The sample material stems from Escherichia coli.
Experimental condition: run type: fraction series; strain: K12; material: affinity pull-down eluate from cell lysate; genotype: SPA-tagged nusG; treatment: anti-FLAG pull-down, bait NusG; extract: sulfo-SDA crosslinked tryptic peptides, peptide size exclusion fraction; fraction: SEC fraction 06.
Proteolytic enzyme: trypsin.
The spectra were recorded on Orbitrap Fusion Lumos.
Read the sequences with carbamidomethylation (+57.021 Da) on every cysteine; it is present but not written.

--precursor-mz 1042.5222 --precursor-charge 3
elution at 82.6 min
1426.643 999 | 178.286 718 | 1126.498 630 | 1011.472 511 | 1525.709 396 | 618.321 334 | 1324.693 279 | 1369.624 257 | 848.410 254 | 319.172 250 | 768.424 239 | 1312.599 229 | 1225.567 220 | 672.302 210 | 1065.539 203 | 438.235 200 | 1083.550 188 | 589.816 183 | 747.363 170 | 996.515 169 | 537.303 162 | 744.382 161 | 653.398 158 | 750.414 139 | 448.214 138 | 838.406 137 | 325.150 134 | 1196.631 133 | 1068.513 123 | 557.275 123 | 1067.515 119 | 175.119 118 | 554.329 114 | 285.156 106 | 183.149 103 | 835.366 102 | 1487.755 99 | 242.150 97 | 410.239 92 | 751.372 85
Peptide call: QGVGLVVDPMSLQYLVGGSVDYTEGLEGSR [almost certain, 99%]
Calculated mass: 3124.5387 Da
Precursor error: +1.9 ppm
Share of listed intensity explained: 75%
Bond coverage: 22 of 29
Taxon: Escherichia coli
Measured neutral mass: 3124.545 Da
Order taken from the database: Q1-V3, G4-V6, P9-M10, G25-L26, G28-S29
Assignments: y1 175.12, internal LQ 242.15, b3 285.16, y3 319.17, b4-NH3 325.15, b5-NH3 438.24, y4 448.21, b6-NH3 537.30, b6 554.33, internal PMSLQ 557.28, y6 618.32, b7 653.40, y7 747.36, b8-H2O 750.41, b8 768.42, y8 848.41, b10 996.52, y9 1011.47, b11 1083.55, y10 1126.50, b12 1196.63, y11 1225.57, y12 1312.60, b13 1324.69, y13 1369.62, y14 1426.64, b14 1487.76, y15 1525.71